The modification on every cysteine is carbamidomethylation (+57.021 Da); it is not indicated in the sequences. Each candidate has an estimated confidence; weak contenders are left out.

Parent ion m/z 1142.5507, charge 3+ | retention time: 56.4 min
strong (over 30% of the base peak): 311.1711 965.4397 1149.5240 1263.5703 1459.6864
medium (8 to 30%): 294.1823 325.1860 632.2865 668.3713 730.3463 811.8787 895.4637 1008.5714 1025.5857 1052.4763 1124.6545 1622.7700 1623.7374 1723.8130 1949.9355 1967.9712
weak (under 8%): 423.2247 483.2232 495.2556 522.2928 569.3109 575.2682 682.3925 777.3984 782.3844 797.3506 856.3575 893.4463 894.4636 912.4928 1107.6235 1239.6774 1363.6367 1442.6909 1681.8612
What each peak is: 294.1823 = y2 +FK | 423.2247 = y3 +E | 522.2928 = y4 +V | 797.3506 = y6 +CD | 965.4397 = y8 +PA | 483.2232 = y8(2+) | 1052.4763 = y9 +S | 1149.5240 = y10 +P | 575.2682 = y10(2+) | 1263.5703 = y11 +N | 632.2865 = y11(2+) | 1459.6864 = y13 +PV | 730.3463 = y13(2+) | 1622.7700 = y14 +Y | 811.8787 = y14(2+) | 1723.8130 = y15 +T | 668.3713 = b6 | 912.4928 = b8 +ML | 1025.5857 = b9 +L | 1124.6545 = b10 +V | 1239.6774 = b11 +D | 782.3844 = b7-NH3 | 895.4637 = b8-NH3 | 1008.5714 = b9-NH3 | 1107.6235 = b10-NH3 | 777.3984 = b15-H2O(2+) | 893.4463 = b17-H2O(2+) | 1949.9355 = b18-NH3 | 311.1711 = int. PVN | 325.1860 = int. PNI | 495.2556 = int. PVNPS | 569.3109 = int. PNIML | 682.3925 = int. PNIMLL
ID: QSKPNIMLLVDTSGSMTYPVNPSPACDVEFK (confidence 0.99)
Mods: only the fixed ones
Molecular formula: C149H237N37O49S3
Calculated monoisotopic mass: 3424.6353 Da
Observed mass: 3424.630 Da

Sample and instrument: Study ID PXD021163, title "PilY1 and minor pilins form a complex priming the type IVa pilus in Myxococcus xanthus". The analysed material came from Myxococcus xanthus DK 1622. Proteins were cut into peptides with trypsin. Measured on Q Exactive.